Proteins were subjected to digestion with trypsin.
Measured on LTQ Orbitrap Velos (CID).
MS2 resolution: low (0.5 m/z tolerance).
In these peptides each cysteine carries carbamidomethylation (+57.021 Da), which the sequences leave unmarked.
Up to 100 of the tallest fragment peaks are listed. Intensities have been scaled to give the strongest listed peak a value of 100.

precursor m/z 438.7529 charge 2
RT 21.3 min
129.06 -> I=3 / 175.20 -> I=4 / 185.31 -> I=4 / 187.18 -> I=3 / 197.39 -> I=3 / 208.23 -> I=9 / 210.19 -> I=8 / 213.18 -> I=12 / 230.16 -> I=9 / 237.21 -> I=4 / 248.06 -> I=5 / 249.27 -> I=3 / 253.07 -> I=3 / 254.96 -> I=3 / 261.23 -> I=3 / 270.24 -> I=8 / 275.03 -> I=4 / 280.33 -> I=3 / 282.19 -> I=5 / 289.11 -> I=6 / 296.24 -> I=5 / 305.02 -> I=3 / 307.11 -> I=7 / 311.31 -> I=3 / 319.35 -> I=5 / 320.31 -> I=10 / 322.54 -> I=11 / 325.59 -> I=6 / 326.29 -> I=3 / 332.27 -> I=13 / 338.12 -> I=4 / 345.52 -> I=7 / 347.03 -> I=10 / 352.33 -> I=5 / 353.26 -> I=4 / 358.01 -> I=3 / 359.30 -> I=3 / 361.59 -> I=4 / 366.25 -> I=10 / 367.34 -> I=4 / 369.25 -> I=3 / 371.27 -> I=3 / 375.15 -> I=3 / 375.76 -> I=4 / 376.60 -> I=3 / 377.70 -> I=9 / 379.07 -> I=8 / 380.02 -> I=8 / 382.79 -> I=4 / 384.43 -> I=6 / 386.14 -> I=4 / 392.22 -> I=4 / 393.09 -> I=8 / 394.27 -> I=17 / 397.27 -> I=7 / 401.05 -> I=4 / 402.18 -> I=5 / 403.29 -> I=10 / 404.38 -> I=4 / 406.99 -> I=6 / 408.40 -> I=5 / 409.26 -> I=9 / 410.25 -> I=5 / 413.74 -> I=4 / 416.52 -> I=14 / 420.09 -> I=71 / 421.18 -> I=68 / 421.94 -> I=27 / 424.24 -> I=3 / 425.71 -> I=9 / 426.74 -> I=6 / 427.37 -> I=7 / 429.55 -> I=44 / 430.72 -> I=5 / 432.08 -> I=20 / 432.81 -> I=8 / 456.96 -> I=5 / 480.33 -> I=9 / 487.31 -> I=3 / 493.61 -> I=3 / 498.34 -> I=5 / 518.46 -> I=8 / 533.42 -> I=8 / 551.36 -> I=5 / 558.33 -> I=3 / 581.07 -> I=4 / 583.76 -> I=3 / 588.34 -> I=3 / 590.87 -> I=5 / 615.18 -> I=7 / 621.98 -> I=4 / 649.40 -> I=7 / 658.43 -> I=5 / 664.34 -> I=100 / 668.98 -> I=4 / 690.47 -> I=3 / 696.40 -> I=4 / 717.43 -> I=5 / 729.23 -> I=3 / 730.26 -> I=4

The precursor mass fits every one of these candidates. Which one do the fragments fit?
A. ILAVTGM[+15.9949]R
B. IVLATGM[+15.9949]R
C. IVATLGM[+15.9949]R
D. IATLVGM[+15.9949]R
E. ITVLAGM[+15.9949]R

Pick B, IVLATGM[+15.9949]R. Match counts for b and y ions: 7 for A, 11 for B, 7 for C, 8 for D and 6 for E.

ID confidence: high
Fragment ions: {"664.34": "y6", "429.55": "parent-H2O++", "213.18": "b2", "480.33": "y4 or b5-H2O", "379.07": "y3", "397.27": "b4", "498.34": "b5", "551.36": "y5", "175.20": "y1", "326.29": "b3"}